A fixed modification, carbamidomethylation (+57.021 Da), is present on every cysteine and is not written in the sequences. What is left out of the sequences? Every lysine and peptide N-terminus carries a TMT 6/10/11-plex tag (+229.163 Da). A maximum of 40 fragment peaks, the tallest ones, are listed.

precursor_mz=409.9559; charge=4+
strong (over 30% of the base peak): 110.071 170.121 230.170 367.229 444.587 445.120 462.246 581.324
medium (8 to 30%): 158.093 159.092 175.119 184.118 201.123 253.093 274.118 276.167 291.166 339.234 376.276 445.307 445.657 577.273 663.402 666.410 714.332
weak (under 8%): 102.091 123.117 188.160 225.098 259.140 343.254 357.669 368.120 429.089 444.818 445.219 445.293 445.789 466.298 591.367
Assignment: HVDINDHDWTR - 99%
PTMs: only the fixed ones | Elemental formula: C68[13C]4H106N21[15N]O22 | Calculated monoisotopic mass: 1635.7957 Da | Precursor error: -0.7 ppm | Backbone bonds with an ion: 8 of 10 | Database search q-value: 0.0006 | Protein: Semenogelin-2 (SEMG2, Q02383) | Neutral mass: 1635.794 Da | Peptide ends: one end was not made by the enzyme
Ion assignments: 175.119 = y1 +R; 276.167 = y2 +T; 462.246 = y3 +W; 577.273 = y4 +D; 714.332 = y5 +H; 357.669 = y5++; 367.229 = b1 +H; 184.118 = b1++; 466.298 = b2 +V; 581.324 = b3 +D; 291.166 = b3++; 158.093 = y1-NH3; 259.140 = y2-NH3; 445.219 = y3-NH3; 339.234 = a1; 225.098 = internal-DH-CO; 253.093 = internal-DH; 368.120 = internal-DHD; 110.071 = immonium H; 159.092 = immonium W; 230.170 = whole tag

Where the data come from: The sample under study is from Homo sapiens. Experimental condition: material: seminal plasma. The protein sample was treated with trypsin for digestion. These are HCD spectra acquired on LTQ Orbitrap Velos.